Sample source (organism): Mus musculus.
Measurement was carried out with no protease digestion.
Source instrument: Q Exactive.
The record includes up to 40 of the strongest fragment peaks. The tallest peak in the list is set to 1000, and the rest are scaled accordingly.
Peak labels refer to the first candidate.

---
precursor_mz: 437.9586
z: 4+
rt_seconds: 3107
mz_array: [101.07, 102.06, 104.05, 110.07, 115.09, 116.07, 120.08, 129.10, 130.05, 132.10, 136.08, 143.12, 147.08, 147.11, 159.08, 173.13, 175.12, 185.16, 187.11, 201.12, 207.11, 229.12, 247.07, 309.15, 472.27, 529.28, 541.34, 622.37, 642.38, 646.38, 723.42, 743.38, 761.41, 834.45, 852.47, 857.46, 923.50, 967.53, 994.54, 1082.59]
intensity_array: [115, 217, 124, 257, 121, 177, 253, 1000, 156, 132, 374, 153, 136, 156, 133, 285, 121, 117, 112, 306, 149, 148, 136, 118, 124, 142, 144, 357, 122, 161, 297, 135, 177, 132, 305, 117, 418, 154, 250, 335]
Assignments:
175.12,y1
622.37,y5
723.42,y6
852.47,y7
923.50,y8
994.54,y9
834.45,y7-H2O
102.06,E immonium
110.07,H immonium
Candidates:
  GC(+57.02)HVEGDAAETPPRPR, 90%
Theoretical neutral mass: 1747.8060 Da; Precursor error: -0.4 ppm; Intensity explained: 28%; Cleavages seen: 6 of 15; Source protein: Dual specificity mitogen-activated protein kinase kinase 1 (Map2k1, P31938); Protein positions: 276-291; Observed mass: 1747.805 Da; Order not fixed by the main ion series: G1-D7, P12-P15